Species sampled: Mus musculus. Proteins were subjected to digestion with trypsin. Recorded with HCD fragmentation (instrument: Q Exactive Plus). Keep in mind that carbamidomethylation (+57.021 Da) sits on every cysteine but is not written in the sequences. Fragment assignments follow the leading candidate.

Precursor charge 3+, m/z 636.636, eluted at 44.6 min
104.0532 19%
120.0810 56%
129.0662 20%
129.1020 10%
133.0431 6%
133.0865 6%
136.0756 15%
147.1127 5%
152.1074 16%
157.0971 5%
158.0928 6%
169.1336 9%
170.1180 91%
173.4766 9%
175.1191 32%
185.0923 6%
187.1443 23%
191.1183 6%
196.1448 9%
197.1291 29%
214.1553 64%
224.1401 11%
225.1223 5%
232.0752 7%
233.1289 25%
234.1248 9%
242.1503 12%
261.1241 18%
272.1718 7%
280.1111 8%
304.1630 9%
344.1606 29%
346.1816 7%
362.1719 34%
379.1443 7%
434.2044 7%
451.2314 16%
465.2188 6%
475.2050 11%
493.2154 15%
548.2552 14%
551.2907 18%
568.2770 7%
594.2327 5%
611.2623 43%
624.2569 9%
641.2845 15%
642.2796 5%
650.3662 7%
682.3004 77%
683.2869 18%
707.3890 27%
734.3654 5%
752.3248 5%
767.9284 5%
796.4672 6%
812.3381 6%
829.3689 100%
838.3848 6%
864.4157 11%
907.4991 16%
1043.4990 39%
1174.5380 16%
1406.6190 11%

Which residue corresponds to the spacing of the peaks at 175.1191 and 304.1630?
The observed gap, 129.0439, agrees with the residue mass of glutamate (E), 129.0426.

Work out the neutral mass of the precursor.
First m/z − 1.00728, then × 3: 1906.886 Da.

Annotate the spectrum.
y1 = 175.1191, y2 = 304.1630, y3 = 451.2314, y4 = 611.2623, y5 = 682.3004, y6 = 829.3689, y7 = 1043.4990, y8 = 1174.5380, y10 = 1406.6190, b2 = 242.1503, y1-17 = 158.0928, y3-17 = 434.2044, y4-17 = 594.2327, y6-17 = 812.3381, b2-18 = 224.1401, b2-17 = 225.1223, a2 = 214.1553, internal-AC = 232.0752, internal-PY-28 = 233.1289, internal-PY = 261.1241, internal-PYT-18 = 344.1606, internal-MK[hydroxyisobutyryl] = 346.1816, internal-PYT = 362.1719, internal-FAC = 379.1443, internal-PYTM = 493.2154, internal-PYTMM = 624.2569, internal-PYTMMK[hydroxyisobutyryl] = 838.3848, imm. M = 104.0532, imm. F = 120.0810, imm. C(cam) = 133.0431, imm. Y = 136.0756

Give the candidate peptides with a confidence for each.
1. QIPYTMMK[hydroxyisobutyryl]FACFER - good